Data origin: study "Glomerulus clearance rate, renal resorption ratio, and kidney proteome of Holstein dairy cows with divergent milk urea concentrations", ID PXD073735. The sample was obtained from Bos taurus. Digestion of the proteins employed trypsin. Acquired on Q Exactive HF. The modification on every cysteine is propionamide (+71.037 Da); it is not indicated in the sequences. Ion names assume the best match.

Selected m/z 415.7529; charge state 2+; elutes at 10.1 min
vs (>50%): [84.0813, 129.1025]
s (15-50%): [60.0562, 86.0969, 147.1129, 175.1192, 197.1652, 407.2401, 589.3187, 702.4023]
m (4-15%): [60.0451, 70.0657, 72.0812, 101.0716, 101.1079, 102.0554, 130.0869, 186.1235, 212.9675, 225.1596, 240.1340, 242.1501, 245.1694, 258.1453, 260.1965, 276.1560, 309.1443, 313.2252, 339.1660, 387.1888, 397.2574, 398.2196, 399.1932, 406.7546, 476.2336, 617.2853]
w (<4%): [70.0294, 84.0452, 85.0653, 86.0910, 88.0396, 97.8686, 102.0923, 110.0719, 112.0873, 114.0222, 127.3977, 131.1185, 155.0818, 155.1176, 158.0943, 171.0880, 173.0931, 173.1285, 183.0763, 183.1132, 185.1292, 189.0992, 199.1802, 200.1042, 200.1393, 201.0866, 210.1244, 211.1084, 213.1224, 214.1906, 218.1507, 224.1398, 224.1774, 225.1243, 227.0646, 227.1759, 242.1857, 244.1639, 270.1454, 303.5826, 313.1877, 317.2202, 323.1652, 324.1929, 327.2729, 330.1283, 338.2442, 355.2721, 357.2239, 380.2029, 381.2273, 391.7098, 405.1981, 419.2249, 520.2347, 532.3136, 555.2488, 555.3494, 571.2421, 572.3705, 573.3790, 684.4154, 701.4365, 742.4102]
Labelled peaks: imm K-NH3 = 84.0813; y1-H2O = 129.1025; imm L/I = 86.0969; y5 = 589.3187; y1 = 147.1129; precursor-NH3^2+ = 407.2401; y6 = 702.4023; y2 = 276.1560; y4 = 476.2336; y1-NH3 = 130.0869; y2-H2O = 258.1453; a1 = 101.1079; y3-H2O = 387.1888; b2-NH3 = 225.1596; imm E = 102.0554; b2 = 242.1857; b5 = 555.3494; imm E-H2O = 84.0452; y3 = 405.1981; a2 = 214.1906; b2-H2O = 224.1774; internal AEE = 330.1283; b3 = 355.2721; a3 = 327.2729; b3-NH3 = 338.2442
Interpretation: KIIAEEK, almost certain
PTMs: none; Chemical formula: C37H67N9O12; Calculated monoisotopic mass: 829.4909 Da; Precursor mass error: +0.4 ppm; Bond coverage: 6 of 6; Observed mass: 829.491 Da